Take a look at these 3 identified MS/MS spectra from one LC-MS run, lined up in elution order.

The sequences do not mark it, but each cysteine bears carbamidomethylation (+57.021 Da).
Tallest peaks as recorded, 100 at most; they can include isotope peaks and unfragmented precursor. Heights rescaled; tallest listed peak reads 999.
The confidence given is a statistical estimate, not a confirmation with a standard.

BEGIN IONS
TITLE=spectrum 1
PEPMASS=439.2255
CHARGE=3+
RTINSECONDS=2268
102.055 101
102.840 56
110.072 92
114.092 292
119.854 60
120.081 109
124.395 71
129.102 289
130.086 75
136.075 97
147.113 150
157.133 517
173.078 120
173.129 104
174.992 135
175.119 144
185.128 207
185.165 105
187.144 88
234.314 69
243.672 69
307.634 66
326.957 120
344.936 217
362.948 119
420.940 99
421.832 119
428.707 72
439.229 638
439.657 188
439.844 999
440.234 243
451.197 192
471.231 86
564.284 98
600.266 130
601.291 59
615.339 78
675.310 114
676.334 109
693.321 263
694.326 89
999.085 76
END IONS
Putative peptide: LALDLEIATYR with a potassium ion in place of a proton (+37.956 Da); the site is not settled
Assignment confidence: 90%
Labelled peaks: 175.119 [y1 +R], 185.128 [b2 +LA], 451.197 [b4 +LD(+37.96)], 564.284 [b5 +L], 693.321 [b6 +E], 675.310 [b6-H2O], 157.133 [a2], 439.229 [prec³⁺], 102.055 [E immonium], 136.075 [Y immonium], 694.326 [b6 M+1]

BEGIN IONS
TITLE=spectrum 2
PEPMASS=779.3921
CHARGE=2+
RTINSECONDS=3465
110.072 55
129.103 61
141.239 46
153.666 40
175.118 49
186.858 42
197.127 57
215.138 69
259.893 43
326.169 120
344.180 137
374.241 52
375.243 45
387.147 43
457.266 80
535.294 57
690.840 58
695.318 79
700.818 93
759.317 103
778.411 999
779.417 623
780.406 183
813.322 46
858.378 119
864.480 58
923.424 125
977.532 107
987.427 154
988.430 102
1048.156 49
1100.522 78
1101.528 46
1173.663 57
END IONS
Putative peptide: LTELIEVNGM(+15.99)HER as its M+1 isotope
Assignment confidence: 99%
Share of listed intensity explained: 31%
Backbone bonds with an ion: 7 of 12
Labelled peaks: 175.118 [y1 +R], 759.317 [y6], 858.378 [y7 +V], 987.427 [y8 +E], 215.138 [b2 +LT], 344.180 [b3 +E], 457.266 [b4 +L], 695.318 [y6-CH4SO], 923.424 [y8-CH4SO], 197.127 [b2-H2O], 326.169 [b3-H2O], 110.072 [H immonium], 988.430 [y8 M+1]

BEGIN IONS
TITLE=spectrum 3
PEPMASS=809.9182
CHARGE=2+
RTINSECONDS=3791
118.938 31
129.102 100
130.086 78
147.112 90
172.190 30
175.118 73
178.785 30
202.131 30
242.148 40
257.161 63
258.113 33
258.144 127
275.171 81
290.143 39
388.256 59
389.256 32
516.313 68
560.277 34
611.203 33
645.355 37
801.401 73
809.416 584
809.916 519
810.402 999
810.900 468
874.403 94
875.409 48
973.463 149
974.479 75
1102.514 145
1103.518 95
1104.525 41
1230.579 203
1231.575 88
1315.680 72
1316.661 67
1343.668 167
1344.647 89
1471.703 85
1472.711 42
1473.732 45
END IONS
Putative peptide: YYREYVVEQLQK as its M+1 isotope
Assignment confidence: 99%
Share of listed intensity explained: 58%
Backbone bonds with an ion: 6 of 11
Labelled peaks: 147.112 [y1 +K], 275.171 [y2 +Q], 388.256 [y3 +L], 516.313 [y4 +Q], 645.355 [y5 +E], 874.403 [b6], 973.463 [b7 +V], 1102.514 [b8 +E], 1230.579 [b9 +Q], 1343.668 [b10 +L], 1471.703 [b11 +Q], 129.102 [y1-H2O], 130.086 [y1-NH3], 257.161 [y2-H2O], 258.144 [y2-NH3], 809.416 [prec²⁺], 242.148 [int(QL)], 389.256 [y3 M+1], 809.916 [prec²⁺ M+1], 875.409 [b6 M+1], 1103.518 [b8 M+1], 1104.525 [b8 M+2], 1231.575 [b9 M+1], 1472.711 [b11 M+1]

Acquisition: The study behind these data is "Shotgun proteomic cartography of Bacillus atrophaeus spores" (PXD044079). organism=Bacillus atrophaeus ATCC 9372. The sample: strain: ATCC 9372; material: spores; extract: SDS-PAGE single band, trypsin digest. The enzyme used for digestion was trypsin. Note that the instrument was Q Exactive HF.